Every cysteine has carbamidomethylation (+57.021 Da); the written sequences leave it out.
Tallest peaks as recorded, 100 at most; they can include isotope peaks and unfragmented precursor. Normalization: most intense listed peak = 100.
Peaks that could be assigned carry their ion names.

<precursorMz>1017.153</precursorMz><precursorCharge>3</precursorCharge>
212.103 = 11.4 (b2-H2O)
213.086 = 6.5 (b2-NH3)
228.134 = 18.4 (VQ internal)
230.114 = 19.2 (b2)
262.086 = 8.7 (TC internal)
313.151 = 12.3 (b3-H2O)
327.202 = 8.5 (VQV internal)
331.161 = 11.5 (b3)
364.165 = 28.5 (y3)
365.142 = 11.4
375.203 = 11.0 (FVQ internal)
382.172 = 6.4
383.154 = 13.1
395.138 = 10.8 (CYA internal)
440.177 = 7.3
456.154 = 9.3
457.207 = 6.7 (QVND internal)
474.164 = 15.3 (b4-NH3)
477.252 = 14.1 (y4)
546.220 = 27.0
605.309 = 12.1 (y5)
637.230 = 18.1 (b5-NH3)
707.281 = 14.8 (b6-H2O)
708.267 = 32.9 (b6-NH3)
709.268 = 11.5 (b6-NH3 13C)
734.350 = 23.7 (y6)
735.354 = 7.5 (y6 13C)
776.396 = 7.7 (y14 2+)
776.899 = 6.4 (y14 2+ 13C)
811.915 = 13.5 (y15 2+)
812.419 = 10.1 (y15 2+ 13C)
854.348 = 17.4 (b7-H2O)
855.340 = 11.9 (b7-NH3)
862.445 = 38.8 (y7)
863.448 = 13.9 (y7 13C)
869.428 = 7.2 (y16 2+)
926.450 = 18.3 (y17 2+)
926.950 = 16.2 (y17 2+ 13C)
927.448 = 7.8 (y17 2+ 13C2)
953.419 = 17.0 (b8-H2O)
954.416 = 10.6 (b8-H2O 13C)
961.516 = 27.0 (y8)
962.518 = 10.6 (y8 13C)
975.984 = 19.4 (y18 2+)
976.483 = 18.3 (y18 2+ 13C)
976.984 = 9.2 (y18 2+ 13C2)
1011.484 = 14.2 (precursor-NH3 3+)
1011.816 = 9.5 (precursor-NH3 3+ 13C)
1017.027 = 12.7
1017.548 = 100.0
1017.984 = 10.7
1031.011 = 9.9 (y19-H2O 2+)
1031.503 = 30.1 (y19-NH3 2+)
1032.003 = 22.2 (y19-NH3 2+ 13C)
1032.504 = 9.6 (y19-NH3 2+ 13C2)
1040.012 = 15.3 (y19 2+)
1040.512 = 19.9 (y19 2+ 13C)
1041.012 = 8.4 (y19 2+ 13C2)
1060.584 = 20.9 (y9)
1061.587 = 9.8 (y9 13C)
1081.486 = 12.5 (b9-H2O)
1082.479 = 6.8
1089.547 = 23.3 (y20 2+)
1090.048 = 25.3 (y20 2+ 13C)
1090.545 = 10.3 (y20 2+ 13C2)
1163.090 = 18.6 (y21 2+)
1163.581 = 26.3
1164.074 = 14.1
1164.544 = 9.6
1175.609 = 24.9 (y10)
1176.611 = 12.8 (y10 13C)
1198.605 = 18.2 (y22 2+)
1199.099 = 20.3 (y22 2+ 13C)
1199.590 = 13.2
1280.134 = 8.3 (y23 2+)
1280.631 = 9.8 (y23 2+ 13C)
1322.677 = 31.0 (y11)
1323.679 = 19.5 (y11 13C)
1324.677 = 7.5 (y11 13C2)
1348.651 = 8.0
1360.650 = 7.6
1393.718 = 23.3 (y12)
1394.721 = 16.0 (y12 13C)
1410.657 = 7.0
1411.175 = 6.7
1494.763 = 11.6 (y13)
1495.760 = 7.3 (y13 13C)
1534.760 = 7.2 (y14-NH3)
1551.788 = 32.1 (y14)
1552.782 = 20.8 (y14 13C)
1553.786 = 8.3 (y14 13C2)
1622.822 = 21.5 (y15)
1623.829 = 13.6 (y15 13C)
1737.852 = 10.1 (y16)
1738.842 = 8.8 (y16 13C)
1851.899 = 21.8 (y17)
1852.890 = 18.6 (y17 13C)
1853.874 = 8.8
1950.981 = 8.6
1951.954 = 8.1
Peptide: QTTCYAFVQVNDAGTAFDVVKEQLCGK
Confidence: secure, 99%
Runners-up: n/a
Bonds covered: 23 of 26
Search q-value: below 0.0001
Precursor neutral mass: 3048.437 Da
Residues whose order the peaks leave open: Q1-T2, C25-K27

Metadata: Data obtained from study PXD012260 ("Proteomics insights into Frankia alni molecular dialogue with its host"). This one is from Frankia alni ACN14a. Conditions of this sample: strain: ACN14a. Digestion: trypsin. These spectra were measured on Q Exactive.